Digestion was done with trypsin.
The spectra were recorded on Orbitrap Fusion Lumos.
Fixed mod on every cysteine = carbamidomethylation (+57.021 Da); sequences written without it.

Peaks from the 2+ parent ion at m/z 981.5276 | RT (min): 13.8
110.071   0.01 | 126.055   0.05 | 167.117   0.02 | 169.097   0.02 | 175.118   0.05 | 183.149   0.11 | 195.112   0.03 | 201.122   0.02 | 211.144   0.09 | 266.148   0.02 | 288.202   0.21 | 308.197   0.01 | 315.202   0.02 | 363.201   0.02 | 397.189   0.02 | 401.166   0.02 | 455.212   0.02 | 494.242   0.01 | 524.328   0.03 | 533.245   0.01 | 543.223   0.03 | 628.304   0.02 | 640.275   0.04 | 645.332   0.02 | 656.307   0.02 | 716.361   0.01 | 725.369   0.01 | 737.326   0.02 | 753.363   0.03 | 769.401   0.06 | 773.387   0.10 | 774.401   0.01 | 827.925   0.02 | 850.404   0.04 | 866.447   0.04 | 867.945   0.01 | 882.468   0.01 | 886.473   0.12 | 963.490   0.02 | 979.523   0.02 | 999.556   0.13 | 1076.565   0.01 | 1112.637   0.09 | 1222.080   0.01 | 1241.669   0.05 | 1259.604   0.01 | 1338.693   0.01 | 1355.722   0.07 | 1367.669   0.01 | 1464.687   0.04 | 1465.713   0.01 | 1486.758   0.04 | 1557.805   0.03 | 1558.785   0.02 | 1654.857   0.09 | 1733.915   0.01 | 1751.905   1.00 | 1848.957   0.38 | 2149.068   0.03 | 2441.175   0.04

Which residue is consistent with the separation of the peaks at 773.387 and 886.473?
Peak-to-peak difference 113.086; matches leucine or isoleucine (L/I), residue mass 113.084.

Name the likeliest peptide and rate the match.
1. IPPPAMNEIILGANQDIR [99%]

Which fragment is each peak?
- 1751.905: y16+
- 1848.957: y17+
- 288.202: y2+
- 999.556: y9+
- 886.473: y8+
- 183.149: a2+
- 773.387: y7+
- 211.144: b2+
- 1654.857: y15+
- 1112.637: y10+
- 1355.722: y12+
- 175.118: y1+
- 1241.669: y11+
- 1486.758: y13+
- 850.404: b8+
- 640.275: PPAMNE internal
- 1557.805: y14+
- 195.112: PP internal
- 543.223: PAMNE internal
- 963.490: b9+
- 656.307: PAMNEI internal
- 397.189: PPAM internal
- 363.201: PPPA internal
- 169.097: PA internal
- 827.925: y15++
- 266.148: PPA internal
- 628.304: y5-NH3+
- 645.332: y5+
- 167.117: PP-CO internal
- 494.242: PPPAM internal
- 716.361: y6+
- 1076.565: b10+
- 308.197: b3+
- 867.945: y16-NH3++
- 1338.693: y12-NH3+
- 1733.915: y16-H2O+

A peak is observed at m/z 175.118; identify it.
The peak at m/z 175.118 is assigned to y1+, which represents the last residue (R), charge 1+.

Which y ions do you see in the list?
y1, y2, y5, y6, y7, y8, y9, y10, y11, y12, y13, y14, y15, y16 and y17.

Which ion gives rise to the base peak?
That peak, m/z 1751.905, is y16+: the last 16 residues (PPAMNEIILGANQDIR), charge 1+.